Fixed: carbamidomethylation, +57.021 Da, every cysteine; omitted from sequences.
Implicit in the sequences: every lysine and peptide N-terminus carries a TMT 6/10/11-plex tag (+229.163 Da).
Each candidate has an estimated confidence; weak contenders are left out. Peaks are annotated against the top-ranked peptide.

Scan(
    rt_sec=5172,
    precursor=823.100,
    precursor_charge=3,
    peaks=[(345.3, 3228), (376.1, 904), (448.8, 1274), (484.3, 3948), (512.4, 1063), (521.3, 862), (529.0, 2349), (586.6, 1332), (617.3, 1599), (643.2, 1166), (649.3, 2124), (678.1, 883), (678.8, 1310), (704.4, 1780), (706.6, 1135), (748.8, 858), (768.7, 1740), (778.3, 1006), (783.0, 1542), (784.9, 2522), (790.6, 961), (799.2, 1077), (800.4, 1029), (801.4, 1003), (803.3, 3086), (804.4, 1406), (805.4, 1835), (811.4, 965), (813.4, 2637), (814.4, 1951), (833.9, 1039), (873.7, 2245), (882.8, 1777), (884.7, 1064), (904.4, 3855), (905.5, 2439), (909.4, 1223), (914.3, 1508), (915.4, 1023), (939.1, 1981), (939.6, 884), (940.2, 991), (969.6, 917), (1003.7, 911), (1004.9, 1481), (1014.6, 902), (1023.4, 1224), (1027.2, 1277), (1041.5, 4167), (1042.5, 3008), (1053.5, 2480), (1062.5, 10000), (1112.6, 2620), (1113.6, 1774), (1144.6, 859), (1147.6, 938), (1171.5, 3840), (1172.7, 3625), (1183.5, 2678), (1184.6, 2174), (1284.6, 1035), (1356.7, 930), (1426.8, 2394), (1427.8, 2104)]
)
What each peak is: 345.3 y3+ +GLR, 704.4 y6+ +IMD, 803.3 y7+ +V, 904.4 y8+ +T, 1041.5 y9+ +H, 521.3 y9++, 1112.6 y10+ +A, 1183.5 y11+ +A, 706.6 y13++ +DI, 969.6 y19++, 617.3 b4+, 813.4 b6+ +PV, 914.3 b7+ +T, 1171.5 b10+ +AAD, 1284.6 b11+ +I, 1426.8 b13+ +AA, 939.1 b17++, 1062.5 b19++ +MD, 1147.6 b21++ +GL, 873.7 b16-H2O++, 678.8 b12++ or y20-H2O+++, 804.4 y7+ isotope, 905.5 y8+ isotope, 915.4 b7+ isotope, 1042.5 y9+ isotope, 1113.6 y10+ isotope, 1184.6 y11+ isotope, 1427.8 b13+ isotope
Peptide matches:
  ADNSPVTAADIAAHTVIMDGLR (prob. 0.99)
Modifications: only the fixed ones
Elemental formula: C102[13C]4H176N29[15N]O35S
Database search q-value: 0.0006
Protein match: 3'(2'),5'-bisphosphate nucleotidase CysQ (cysQ, Q8XCG6)
Residues: 32-53
Observed mass: 2466.278 Da

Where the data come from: Origin (species): Escherichia coli. Sample details: strain: DH5-alpha; material: cell lysate digest; medium: LB broth. Proteins were subjected to digestion with trypsin. Peptides were fragmented with CID and the spectra were recorded on Orbitrap Fusion. Fragment masses are of low resolution, good to about 0.5 m/z.